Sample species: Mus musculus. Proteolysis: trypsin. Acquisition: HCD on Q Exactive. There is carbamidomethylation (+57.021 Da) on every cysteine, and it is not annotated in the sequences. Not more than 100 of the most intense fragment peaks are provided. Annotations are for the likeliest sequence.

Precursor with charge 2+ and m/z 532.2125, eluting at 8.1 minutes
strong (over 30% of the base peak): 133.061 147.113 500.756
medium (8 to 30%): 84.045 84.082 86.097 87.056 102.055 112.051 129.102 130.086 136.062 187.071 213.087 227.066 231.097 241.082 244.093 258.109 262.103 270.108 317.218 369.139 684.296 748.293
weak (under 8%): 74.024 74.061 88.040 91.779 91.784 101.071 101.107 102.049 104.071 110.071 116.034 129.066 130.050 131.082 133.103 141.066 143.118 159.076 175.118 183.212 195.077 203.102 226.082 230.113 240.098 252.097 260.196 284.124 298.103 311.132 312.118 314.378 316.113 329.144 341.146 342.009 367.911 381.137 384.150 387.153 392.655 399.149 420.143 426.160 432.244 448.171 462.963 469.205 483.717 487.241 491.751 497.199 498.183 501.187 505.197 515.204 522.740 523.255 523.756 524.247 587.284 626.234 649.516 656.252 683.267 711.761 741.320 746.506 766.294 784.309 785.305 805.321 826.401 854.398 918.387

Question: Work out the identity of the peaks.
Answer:
- 133.061: y1
- 262.103: y2
- 258.109: b2
- 329.144: b3
- 515.204: b5
- 116.034: y1-NH3
- 244.093: y2-H2O
- 240.098: b2-H2O
- 241.082: b2-NH3
- 311.132: b3-H2O
- 312.118: b3-NH3
- 369.139: b4-NH3
- 497.199: b5-H2O
- 498.183: b5-NH3
- 626.234: b6-H2O
- 683.267: b7-H2O
- 784.309: b8-H2O
- 785.305: b8-NH3
- 101.071: a1
- 230.113: a2
- 298.103: int(GEE-H2O)
- 316.113: int(GEE)
- 387.153: int(EAGE)
- 74.061: imm T
- 84.045: imm E-H2O
- 87.056: imm N
- 102.055: imm E

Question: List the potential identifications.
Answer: QEAGEEGTEN
Reliability: 98%
Also possible: none

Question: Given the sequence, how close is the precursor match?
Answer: The error is +0.3 ppm, given a calculated m/z of 532.2124.

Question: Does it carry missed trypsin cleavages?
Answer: Missed cleavages: none.

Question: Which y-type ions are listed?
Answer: y1 and y2.